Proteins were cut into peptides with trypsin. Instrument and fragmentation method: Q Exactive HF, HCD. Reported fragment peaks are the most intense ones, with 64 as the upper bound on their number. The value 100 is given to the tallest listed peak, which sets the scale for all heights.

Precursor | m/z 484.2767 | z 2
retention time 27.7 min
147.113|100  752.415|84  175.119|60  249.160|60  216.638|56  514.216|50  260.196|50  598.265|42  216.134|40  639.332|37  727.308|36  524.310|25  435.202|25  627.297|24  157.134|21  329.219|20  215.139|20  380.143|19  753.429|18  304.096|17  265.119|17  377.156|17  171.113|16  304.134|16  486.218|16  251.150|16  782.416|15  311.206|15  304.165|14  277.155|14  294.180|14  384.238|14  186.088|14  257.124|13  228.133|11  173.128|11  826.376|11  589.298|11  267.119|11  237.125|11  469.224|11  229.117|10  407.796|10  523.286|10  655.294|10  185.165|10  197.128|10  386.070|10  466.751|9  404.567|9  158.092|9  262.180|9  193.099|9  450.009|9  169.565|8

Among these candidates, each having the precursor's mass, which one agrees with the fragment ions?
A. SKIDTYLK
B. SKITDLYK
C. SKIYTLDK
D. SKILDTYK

SKIDTYLK, choice A.

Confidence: 98%
Interpreted peaks:
147.113  y1
216.134  b2
260.196  y2
311.206  b3-H2O
329.219  b3
380.143  internal DTY
524.310  y4
639.332  y5
752.415  y6